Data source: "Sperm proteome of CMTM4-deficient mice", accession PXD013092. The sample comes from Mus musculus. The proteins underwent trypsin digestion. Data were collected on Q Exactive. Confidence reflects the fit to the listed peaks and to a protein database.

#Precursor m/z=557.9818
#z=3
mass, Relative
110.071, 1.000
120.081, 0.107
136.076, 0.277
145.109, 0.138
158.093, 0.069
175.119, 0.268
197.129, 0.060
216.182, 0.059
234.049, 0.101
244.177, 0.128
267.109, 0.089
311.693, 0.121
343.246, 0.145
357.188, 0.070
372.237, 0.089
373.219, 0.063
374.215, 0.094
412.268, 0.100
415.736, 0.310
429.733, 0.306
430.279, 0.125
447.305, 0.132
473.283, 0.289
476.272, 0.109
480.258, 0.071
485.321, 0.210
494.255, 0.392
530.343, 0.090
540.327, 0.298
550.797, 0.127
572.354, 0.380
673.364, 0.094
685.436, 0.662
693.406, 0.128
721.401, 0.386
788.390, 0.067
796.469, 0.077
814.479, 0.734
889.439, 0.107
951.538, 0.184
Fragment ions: y1+ = 175.119 | y3+ = 374.215 | y4+ = 473.283 | y5+ = 572.354 | y6+ = 685.436 | y7+ = 814.479 | y8+ = 951.538 | y8++ = 476.272 | b1+ = 244.177 | b2+ = 343.246 | b3+ = 430.279 | b5+ = 721.401 | b6++ = 429.733 | b7++ = 494.255 | b8++ = 550.797 | y1-NH3+ = 158.093 | y3-NH3+ = 357.188 | y7-H2O+ = 796.469 | b3-H2O+ = 412.268 | b4-H2O+ = 540.327 | a1+ = 216.182 | a5+ = 693.406 | HE internal = 267.109 | imm H = 110.071 | imm Y = 136.076 | tag ion = 145.109
Potential peptides:
- [iTRAQ4plex]-VVSQYHELVVQAR, near certain, 99%
Mods: an iTRAQ 4-plex tag on the N-terminus; Chemical formula: C72[13C]3H122N21[15N]O21; Calculated mass: 1670.9226 Da; From protein: MICOS complex subunit Mic60 (Immt, Q8CAQ8); Position in protein: 353-365; Taxon: Mus musculus